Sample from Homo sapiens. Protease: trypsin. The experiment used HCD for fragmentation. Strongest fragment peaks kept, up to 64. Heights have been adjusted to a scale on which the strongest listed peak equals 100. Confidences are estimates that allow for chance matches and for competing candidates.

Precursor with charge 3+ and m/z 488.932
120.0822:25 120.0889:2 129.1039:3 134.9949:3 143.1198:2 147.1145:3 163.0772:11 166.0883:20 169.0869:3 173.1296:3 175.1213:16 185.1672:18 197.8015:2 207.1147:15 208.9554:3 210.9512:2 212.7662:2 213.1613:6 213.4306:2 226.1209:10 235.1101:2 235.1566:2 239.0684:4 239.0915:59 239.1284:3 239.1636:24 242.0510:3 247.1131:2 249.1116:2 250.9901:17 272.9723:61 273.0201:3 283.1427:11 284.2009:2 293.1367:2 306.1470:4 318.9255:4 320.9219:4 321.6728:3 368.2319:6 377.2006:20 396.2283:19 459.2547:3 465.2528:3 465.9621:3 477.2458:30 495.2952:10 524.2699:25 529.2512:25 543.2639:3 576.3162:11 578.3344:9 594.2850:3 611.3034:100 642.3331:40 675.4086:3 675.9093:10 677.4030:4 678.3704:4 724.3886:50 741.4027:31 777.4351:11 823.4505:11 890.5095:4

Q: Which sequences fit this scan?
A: VM[Oxidation]PQGLVISFAMR - 99%

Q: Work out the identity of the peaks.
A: y1 at 175.1213, y3 at 377.2006, y4 at 524.2699, y5 at 611.3034, y6 at 724.3886, y7 at 823.4505, b2 at 247.1131, b5 at 529.2512, b6 at 642.3331, b7 at 741.4027, b5-CH4SO at 465.2528, b6-CH4SO at 578.3344, b7-CH4SO at 677.4030, int. LV-CO at 185.1672, int. SF-CO at 207.1147, int. LV at 213.1613, int. PQ at 226.1209, int. SF at 235.1101, int. PQG at 283.1427, int. SFA at 306.1470, int. PQGL at 396.2283, int. PQGLV at 495.2952, Imm-F at 120.0822

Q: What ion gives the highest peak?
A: m/z 611.3034: y5, the last 5 residues (SFAMR), charge 1+.